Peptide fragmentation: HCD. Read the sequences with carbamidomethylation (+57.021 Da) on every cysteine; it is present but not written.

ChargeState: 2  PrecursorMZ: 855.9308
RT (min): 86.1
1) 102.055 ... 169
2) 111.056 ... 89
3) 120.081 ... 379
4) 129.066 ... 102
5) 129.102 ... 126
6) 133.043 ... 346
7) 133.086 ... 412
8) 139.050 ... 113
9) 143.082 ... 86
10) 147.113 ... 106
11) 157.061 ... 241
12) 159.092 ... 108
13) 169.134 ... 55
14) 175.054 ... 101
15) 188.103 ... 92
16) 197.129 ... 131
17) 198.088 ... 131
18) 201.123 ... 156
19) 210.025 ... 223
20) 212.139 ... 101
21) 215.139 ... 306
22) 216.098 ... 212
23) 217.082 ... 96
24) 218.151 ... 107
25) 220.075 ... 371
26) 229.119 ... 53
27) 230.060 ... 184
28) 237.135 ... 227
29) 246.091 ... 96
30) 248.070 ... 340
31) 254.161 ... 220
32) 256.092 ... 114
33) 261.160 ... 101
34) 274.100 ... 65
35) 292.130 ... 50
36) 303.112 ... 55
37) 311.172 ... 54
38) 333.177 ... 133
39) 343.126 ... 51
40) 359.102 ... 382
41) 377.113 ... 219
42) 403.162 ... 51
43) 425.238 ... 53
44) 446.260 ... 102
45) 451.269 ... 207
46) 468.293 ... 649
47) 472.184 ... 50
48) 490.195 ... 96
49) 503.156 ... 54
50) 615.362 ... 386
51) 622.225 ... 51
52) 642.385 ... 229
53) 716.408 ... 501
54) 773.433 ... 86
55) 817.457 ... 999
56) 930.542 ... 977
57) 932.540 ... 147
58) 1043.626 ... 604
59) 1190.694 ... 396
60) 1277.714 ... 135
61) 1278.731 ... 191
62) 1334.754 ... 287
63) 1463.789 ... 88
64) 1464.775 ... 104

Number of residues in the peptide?
15 residues.

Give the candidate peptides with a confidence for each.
{"CSEGSFLLTTFPRPV": "99%"}

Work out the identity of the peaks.
immonium E = 102.06; immonium F = 120.08; a1 = 133.04; y2-18 = 197.13; y2 = 215.14; internal-SE = 217.08; a2 = 220.08; b2-18 = 230.06; b2 = 248.07; internal-PR = 254.16; internal-FL = 261.16; internal-GSF = 292.13; b3-18 = 359.10; b3 = 377.11; y4-17 = 451.27; y4 = 468.29; b5-18 = 503.16; y5 = 615.36; y6 = 716.41; y7 = 817.46; y8 = 930.54; y9 = 1043.63; y10 = 1190.69; y12 = 1334.75; y13 = 1463.79

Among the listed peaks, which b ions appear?
b2 and b3.

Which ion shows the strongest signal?
The signal at m/z 817.457 is annotated y7: the last 7 residues (TTFPRPV), charge 1+.

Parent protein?
Non-POU domain-containing octamer-binding protein (NONO, Q15233), residues 208 to 222.

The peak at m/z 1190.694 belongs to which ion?
Identity of m/z 1190.694: y10 - the last 10 residues (FLLTTFPRPV), charge 1+.